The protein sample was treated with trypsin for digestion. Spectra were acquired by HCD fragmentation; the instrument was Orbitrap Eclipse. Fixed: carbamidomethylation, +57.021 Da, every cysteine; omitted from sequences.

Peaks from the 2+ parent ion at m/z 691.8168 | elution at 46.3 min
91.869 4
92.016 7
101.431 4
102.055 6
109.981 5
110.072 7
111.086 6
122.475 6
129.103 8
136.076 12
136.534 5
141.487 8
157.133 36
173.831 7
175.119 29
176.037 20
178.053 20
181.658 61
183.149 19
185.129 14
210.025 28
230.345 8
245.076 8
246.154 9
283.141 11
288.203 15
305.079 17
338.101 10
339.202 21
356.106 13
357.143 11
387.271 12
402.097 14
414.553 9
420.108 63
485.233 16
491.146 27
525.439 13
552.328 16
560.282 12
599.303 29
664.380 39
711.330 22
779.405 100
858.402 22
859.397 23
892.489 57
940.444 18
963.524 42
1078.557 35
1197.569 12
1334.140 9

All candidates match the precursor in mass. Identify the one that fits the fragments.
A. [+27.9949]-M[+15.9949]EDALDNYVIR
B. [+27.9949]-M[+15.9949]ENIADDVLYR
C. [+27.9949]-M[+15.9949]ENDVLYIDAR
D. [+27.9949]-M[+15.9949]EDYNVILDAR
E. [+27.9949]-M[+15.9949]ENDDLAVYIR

Option A. Series b and y, matched ions: 12 for A, 4 for B, 5 for C, 7 for D and 5 for E.

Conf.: high, 90%
Ion assignments:
175.119 y1
288.203 y2
387.271 y3
664.380 y5
779.405 y6
892.489 y7
963.524 y8
1078.557 y9
176.037 b1
305.079 b2
420.108 b3
491.146 b4
356.106 b3-CH4SO
402.097 b3-H2O
157.133 int(AL-CO)
185.129 int(AL)
245.076 int(ED)
102.055 Imm-E
136.076 Imm-Y